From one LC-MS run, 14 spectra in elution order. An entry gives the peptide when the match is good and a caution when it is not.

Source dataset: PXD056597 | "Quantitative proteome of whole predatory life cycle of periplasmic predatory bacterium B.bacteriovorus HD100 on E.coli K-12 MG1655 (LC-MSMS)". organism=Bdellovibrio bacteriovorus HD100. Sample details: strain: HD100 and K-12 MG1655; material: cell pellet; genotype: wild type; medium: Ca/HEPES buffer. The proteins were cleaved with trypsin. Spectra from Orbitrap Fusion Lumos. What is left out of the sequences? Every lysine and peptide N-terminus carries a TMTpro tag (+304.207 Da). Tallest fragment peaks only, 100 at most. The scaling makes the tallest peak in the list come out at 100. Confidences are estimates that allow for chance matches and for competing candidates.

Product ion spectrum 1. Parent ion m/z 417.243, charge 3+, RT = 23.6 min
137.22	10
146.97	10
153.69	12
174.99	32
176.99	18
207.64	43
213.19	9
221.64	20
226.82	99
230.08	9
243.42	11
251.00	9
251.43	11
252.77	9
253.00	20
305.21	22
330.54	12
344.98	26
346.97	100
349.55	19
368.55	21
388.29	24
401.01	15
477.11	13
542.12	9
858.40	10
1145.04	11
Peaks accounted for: nothing assigned
Match: unidentified
Precursor neutral mass: 1248.707 Da

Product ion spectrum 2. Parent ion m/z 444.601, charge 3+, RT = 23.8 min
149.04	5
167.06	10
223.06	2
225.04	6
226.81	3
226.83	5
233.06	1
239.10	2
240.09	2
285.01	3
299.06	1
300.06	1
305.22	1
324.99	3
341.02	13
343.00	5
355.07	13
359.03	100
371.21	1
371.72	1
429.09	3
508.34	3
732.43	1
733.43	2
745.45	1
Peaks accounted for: nothing assigned
Match: unidentified
Precursor neutral mass: 1330.781 Da

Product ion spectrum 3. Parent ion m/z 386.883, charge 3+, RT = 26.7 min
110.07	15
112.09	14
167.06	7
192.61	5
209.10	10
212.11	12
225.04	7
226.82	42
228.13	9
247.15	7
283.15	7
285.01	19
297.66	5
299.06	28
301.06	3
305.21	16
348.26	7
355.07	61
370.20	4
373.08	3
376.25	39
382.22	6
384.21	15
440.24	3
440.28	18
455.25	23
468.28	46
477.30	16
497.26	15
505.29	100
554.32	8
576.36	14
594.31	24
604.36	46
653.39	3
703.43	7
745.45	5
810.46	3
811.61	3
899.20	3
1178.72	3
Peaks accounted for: 440.24 y4+ | 497.26 y5+ +G | 594.31 y6+ +P | 297.66 y6++ | 468.28 b1+ +Y | 440.28 a1+ | 110.07 H immonium | 112.09 R-NH3 immonium | 305.21 intact tag
Match: YPPGGHAR
Posterior probability: 0.70
Lower-ranked matches: -
Precursor neutral mass: 1157.627 Da

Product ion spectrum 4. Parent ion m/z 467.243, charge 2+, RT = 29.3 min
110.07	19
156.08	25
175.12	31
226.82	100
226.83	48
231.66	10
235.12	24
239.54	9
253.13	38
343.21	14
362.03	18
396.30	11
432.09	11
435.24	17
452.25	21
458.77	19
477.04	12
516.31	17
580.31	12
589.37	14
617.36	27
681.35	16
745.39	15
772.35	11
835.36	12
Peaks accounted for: nothing assigned
Match: unidentified
Precursor neutral mass: 932.471 Da

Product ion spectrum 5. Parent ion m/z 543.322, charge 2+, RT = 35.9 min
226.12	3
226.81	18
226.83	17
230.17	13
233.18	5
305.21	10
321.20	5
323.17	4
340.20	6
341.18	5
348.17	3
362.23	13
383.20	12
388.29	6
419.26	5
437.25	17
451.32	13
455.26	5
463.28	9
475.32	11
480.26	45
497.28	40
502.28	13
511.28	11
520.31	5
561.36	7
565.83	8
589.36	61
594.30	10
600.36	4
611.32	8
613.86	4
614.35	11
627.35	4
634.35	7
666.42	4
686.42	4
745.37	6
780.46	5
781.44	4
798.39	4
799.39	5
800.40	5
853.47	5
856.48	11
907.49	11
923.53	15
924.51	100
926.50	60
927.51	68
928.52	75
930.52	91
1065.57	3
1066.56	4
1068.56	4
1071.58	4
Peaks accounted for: 497.28 y4+ | 611.32 y5+ +N | 362.23 b1+ +G | 475.32 b2+ +I | 589.36 b3+ +N | 686.42 b4+ +P | 383.20 y3-NH3+ | 480.26 y4-NH3+ | 594.30 y5-NH3+ | 561.36 a3+ | 323.17 internal PPQ | 305.21 intact tag
Match: GINPPQR
Posterior probability: 0.50
Lower-ranked matches: -
Precursor neutral mass: 1084.629 Da

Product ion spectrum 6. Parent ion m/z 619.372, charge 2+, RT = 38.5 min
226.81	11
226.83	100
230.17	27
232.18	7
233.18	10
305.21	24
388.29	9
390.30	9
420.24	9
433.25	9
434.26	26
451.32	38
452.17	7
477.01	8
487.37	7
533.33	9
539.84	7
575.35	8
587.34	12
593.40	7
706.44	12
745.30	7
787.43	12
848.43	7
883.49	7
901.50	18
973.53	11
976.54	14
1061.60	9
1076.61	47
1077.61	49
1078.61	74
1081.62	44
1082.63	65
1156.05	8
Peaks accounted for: nothing assigned
Match: unidentified
Precursor neutral mass: 1236.729 Da

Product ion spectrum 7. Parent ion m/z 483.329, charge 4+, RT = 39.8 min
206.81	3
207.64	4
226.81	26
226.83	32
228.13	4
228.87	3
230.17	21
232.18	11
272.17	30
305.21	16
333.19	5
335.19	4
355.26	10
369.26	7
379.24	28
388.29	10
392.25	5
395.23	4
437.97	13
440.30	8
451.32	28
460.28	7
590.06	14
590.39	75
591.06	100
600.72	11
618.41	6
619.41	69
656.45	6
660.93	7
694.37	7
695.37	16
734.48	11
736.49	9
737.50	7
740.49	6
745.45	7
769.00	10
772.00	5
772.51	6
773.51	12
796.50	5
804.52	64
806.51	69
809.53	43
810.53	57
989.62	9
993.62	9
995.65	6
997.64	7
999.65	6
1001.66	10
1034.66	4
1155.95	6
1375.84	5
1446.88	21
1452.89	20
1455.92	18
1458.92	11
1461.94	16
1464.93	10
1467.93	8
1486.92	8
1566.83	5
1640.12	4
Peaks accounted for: 451.32 y1+ +K | 619.41 y3+ +PA | 369.26 b1++ +K | 440.30 b3++ +AA | 656.45 b4++ +K | 437.97 b4+++ | 740.49 b6++ +PA | 305.21 intact tag
Match: KAAKPAK
Posterior probability: 0.40
Lower-ranked matches: -
Precursor neutral mass: 1929.287 Da

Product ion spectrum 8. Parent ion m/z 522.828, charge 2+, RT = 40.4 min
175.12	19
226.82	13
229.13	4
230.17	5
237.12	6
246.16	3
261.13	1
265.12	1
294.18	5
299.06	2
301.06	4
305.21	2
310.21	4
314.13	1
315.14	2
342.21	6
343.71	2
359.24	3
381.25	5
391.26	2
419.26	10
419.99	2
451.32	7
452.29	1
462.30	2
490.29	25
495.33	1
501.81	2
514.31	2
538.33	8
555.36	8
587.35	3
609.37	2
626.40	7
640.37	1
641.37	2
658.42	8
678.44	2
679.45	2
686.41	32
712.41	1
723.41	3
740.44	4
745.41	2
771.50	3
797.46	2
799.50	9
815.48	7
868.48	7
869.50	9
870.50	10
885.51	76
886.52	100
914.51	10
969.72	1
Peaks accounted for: 175.12 y1+ +R | 246.16 y2+ +A | 359.24 y3+ +I | 555.36 y5+ +PV | 626.40 y6+ +A | 419.26 b1+ +N | 490.29 b2+ +A | 587.35 b3+ +P | 686.41 b4+ +V | 799.50 b5+ +I | 229.13 y2-NH3+ | 342.21 y3-NH3+ | 538.33 y5-NH3+ | 609.37 y6-NH3+ | 391.26 a1+ | 462.30 a2+ | 658.42 a4+ | 771.50 a5+ | 514.31 prec-NH3++ | 310.21 internal PVI | 381.25 internal APVI | 305.21 intact tag
Match: NAPVIAR
Posterior probability: 0.90
Lower-ranked matches: -
Bond coverage: 6 of 6
Source protein: Probable outer membrane protein (ompA, Q6MK00)
Precursor neutral mass: 1043.641 Da

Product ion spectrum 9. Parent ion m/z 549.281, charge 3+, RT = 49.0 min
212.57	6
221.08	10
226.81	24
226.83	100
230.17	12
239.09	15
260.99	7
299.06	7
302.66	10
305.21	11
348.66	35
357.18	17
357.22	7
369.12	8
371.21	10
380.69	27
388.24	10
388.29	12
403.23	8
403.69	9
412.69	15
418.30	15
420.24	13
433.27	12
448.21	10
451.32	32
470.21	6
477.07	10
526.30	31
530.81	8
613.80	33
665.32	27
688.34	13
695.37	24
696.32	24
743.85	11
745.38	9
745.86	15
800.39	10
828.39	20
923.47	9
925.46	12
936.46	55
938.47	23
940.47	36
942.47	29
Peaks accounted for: 388.24 y3+ +GRR | 302.66 y5++ +TD | 613.80 y11++ | 420.24 b1+ +D | 665.32 b4+ +MGG | 828.39 b5+ +Y | 371.21 y3-NH3+ | 688.34 y6-NH3+ | 923.47 b6-H2O+ | 800.39 a5+ | 305.21 intact tag
Match: DMGGYLTTDGRR
Posterior probability: 0.80
Lower-ranked matches: -
Precursor neutral mass: 1644.821 Da

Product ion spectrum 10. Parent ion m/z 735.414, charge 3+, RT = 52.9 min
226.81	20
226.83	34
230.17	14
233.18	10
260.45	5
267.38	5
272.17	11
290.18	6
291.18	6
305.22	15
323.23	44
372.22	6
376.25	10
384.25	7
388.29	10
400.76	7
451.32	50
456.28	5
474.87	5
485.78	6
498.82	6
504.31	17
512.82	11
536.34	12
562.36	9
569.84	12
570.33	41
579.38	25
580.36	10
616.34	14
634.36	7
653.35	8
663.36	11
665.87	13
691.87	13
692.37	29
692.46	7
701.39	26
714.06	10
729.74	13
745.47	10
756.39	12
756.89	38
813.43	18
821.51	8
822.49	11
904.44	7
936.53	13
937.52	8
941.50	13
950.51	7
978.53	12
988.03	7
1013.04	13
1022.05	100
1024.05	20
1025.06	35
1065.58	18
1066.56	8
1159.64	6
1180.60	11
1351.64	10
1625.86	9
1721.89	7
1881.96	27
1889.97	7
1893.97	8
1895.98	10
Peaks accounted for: nothing assigned
Match: not identified
Precursor neutral mass: 2203.220 Da

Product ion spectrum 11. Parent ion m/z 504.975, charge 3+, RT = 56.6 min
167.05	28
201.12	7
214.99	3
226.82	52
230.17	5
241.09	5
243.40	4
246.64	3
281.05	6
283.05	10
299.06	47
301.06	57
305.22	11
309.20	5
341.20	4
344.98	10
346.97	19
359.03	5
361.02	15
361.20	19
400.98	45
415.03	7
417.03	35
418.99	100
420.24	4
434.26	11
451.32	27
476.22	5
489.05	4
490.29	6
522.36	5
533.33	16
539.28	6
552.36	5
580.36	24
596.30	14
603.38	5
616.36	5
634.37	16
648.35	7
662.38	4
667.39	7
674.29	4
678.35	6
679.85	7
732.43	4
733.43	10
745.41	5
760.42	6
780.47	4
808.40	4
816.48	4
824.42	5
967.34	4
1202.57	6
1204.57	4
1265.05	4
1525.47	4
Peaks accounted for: 451.32 y1+ +K | 580.36 y2+ +E | 780.47 y4+ +TV | 434.26 b1+ +E | 533.33 b2+ +V | 634.37 b3+ +T | 733.43 b4+ +V | 616.36 b3-H2O+ | 816.48 b5-H2O+ | 305.22 intact tag
Match: EVTVTVEK
Posterior probability: 0.85
Lower-ranked matches: -
Bond coverage: 6 of 7
Source protein: Copper chaperone PCu(A)C (Bd3224, Q6MID7)
Precursor neutral mass: 1511.903 Da

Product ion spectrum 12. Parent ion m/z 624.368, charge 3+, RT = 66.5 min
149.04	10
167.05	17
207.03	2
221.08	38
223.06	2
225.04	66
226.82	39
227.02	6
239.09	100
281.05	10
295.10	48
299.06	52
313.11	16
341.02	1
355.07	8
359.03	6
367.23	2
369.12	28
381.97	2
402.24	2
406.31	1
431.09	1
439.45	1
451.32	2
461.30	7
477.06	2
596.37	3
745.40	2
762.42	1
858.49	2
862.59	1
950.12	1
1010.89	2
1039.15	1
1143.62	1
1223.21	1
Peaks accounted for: nothing assigned
Match: no reliable match
Precursor neutral mass: 1870.082 Da

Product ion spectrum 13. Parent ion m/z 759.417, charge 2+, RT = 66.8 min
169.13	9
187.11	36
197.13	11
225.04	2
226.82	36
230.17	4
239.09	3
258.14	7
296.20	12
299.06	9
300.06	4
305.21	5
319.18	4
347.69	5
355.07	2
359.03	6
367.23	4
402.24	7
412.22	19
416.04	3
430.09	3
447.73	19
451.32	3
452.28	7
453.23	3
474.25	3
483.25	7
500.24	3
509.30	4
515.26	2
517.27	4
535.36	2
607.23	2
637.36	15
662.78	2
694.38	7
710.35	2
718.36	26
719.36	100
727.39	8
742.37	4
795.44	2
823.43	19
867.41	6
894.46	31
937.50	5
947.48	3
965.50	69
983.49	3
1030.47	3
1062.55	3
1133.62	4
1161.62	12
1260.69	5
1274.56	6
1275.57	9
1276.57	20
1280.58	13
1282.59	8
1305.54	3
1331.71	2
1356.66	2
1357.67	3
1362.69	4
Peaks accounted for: nothing assigned
Match: no peptide assigned
Precursor neutral mass: 1516.819 Da

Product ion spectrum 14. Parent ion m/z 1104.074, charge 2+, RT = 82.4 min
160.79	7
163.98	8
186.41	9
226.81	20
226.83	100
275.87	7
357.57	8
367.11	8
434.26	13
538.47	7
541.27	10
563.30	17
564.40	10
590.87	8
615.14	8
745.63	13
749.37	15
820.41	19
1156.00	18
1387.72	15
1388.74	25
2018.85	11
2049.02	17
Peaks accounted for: 1387.72 y13+ | 434.26 b1+ +E | 563.30 b2+ +E | 749.37 b3+ +W | 820.41 b4+ +A | 1388.74 y13+ iso1
Match: EEWAPFSQQEVAAAIAR
Posterior probability: 0.90
Lower-ranked matches: -
Bond coverage: 4 of 16
Source protein: Uncharacterized conserved (Bd1075, Q6MNZ7)
Precursor neutral mass: 2206.133 Da